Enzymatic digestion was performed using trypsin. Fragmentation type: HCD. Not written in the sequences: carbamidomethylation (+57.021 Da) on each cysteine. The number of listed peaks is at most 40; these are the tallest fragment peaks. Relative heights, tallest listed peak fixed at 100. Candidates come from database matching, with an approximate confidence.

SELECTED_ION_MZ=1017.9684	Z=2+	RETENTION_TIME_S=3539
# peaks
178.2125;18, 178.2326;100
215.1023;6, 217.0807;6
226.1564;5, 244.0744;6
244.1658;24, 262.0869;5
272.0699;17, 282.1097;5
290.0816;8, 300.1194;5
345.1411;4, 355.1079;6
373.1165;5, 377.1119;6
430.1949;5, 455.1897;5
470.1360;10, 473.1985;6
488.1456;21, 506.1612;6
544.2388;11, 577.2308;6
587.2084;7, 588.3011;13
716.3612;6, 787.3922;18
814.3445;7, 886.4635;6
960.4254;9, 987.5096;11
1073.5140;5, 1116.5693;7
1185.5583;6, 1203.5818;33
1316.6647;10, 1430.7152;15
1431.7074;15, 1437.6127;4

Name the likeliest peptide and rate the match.
ECTDVNISETVAQTQDPK
Assignment confidence: 99%
Alternatives: none

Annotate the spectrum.
215.10	int. DV
217.08	int. TD
226.16	y_2-H2O
244.17	y_2
262.09	a_2
272.07	b_2-H2O
290.08	b_2
345.14	int. TQD
373.12	b_3-H2O
377.11	int. CTD
430.19	int. TDVN
473.20	int. QTQD
488.15	b_4-H2O
506.16	b_4
587.21	b_5-H2O
588.30	y_5
716.36	y_6
787.39	y_7
814.34	b_7-H2O
886.46	y_8
987.51	y_9
1116.57	y_10
1185.56	y_11-H2O
1203.58	y_11
1316.66	y_12
1430.72	y_13
1431.71	y_13 M+1

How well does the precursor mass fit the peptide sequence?
From the calculated m/z, 1017.9679, an error of +0.5 ppm follows.

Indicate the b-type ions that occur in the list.
b2 and b4.

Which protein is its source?
Uncharacterized protein AT4g26190 (F20B18.300, Q9SZJ0), residues 407 to 424; it is shared, with other genes numbering 5.